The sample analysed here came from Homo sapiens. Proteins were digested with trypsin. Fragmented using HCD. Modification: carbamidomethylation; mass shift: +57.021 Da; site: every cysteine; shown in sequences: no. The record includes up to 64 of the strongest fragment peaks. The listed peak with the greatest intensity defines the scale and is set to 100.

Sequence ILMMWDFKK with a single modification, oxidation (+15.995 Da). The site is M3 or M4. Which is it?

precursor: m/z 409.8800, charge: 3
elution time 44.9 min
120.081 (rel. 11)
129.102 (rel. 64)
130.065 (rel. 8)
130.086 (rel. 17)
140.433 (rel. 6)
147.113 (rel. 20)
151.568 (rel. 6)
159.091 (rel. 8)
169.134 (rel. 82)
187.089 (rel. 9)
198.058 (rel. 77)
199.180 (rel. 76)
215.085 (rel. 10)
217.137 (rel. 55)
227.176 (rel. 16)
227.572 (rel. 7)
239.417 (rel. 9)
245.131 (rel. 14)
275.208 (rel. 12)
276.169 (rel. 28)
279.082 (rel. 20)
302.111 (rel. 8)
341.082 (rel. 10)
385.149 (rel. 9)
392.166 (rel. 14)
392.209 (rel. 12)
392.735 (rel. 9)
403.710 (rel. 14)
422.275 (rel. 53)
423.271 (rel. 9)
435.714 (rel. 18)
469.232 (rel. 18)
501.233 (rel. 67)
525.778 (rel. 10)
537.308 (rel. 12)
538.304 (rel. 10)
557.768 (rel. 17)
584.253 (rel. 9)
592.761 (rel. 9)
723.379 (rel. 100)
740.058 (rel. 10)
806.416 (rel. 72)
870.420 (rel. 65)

For y6^2 at 435.714 and y6 at 870.420, M4 gives a match and placement on M3 gives none. The position is M4, as in ILMM[Oxidation]WDFKK.

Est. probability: 99%
Annotation:
mz,ion
120.081,imm(F)
129.102,y1-H2O
130.086,y1-NH3
147.113,y1
159.091,imm(W)
199.180,a2
217.137,int. LM-CO
227.176,b2
245.131,int. LM
275.208,y2
276.169,int. FK
279.082,int. MM[Oxidation]
302.111,int. WD
392.166,int. LMM[Oxidation]
422.275,y3
435.714,y6^2
469.232,y7-CH4SO^2
501.233,y7^2
525.778,y8-CH4SO^2
537.308,y4
557.768,y8^2
723.379,y5
806.416,y6-CH4SO
870.420,y6